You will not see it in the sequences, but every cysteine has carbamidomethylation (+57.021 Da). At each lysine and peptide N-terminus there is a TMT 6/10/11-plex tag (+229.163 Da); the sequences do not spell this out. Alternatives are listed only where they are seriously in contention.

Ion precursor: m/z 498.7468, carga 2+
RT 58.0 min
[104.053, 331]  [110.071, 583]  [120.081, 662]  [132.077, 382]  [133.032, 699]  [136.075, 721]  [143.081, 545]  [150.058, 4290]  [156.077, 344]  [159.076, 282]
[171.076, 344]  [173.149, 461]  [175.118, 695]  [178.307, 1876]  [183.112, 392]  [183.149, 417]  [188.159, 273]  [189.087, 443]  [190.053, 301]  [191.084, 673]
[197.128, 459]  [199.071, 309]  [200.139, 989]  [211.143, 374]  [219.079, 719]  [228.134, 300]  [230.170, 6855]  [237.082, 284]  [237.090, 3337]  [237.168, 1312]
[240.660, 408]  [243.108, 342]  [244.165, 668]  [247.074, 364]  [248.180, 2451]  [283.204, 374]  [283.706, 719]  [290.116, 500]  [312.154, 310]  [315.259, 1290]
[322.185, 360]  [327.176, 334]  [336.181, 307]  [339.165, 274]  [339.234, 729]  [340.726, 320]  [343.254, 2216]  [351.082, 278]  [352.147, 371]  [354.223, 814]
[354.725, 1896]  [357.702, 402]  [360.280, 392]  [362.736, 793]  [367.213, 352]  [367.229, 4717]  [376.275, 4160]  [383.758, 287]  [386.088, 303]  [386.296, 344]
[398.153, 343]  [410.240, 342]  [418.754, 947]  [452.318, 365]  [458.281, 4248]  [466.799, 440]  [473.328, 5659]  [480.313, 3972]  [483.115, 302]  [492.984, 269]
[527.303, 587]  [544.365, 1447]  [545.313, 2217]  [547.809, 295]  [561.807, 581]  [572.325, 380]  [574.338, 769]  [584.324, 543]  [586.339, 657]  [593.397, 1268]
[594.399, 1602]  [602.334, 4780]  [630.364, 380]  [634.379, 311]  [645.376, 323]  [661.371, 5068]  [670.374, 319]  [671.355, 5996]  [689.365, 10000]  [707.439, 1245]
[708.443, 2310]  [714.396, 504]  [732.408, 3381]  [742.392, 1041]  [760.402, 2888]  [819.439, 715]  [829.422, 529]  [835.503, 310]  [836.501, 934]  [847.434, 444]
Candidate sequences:
1. LDSGSASM (very high)
Modifications: only the fixed ones
Chemical formula: C37[13C]4H70N9[15N]O16S
Calculated mass: 995.4797 Da
From protein: Long-chain specific acyl-CoA dehydrogenase, mitochondrial (Acadl, P51174)
Residues: 360-367
Species: Mus musculus
Measured neutral mass: 995.479 Da
Fragment matches:
689.365  b_5+
230.170  whole tag
671.355  b_5-H2O+
661.371  a_5+
602.334  b_4+
150.058  y_1+
458.281  b_2+
732.408  a_6+
237.090  y_2+
760.402  b_6+
545.313  b_3+
343.254  b_1+
315.259  a_1+
742.392  b_6-H2O+
574.338  a_4+
219.079  y_2-H2O+
819.439  a_7+
527.303  b_3-H2O+
584.324  b_4-H2O+
829.422  b_7-H2O+
290.116  y_3-H2O+
847.434  b_7+
104.053  M immonium

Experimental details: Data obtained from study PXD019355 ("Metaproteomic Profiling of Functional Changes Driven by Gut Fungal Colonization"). Source organism: Mus musculus. Recorded for this sample: material: jejunal tissue. Protease: trypsin. MS2 spectra: HCD, acquired on Orbitrap Fusion Lumos.